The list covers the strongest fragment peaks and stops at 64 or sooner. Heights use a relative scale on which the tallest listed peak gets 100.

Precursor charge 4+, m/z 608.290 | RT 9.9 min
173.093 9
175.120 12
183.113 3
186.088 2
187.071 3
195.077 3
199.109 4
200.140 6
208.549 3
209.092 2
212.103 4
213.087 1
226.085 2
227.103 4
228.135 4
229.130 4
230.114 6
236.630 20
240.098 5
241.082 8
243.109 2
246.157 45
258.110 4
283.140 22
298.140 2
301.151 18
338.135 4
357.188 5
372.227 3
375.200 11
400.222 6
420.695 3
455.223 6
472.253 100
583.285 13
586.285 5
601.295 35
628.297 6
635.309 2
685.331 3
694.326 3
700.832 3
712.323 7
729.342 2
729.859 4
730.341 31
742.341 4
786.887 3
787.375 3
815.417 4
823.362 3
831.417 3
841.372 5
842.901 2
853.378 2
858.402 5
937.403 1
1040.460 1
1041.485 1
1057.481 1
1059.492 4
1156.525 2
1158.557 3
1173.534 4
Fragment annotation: 175.12: y1, 246.16: y2, 375.20: y3, 472.25: y4, 236.63: y4^2, 601.30: y5, 730.34: y6, 858.40: y7, 173.09: b2, 301.15: b3, 400.22: b4, 586.29: b6, 729.86: b14^2, 786.89: b15^2, 229.13: y2-17, 357.19: y3-18, 455.22: y4-17, 583.29: y5-18, 712.32: y6-18, 841.37: y7-17, 420.70: y7-18^2, 283.14: b3-18, 685.33: b13-18^2, 372.23: a4, 186.09: int AN, 187.07: int GE, 199.11: int EP-28, 200.14: int QV-28, 209.09: int EP-18, 212.10: int TQ-18, 227.10: int EP, 228.14: int QV, 230.11: int TQ, 240.10: int QE-18, 243.11: int NQ, 258.11: int QE, 298.14: int PEA
Hits:
- ATQVGEKTP(+15.99)KDESANQEEPEAR - uncertain, 60%

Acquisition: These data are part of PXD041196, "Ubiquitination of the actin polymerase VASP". Organism: Homo sapiens. Conditions of this sample: strain: HEK293; material: immunoprecipitated Myc-VASP gel band; genotype: overexpression of Myc-tagged human VASP; treatment: MG-132; dose: 10 µM; time: 1 h; extract: Myc immunoprecipitation. Proteins were digested with trypsin. Fragment spectra were generated by HCD and measured on Q Exactive HF.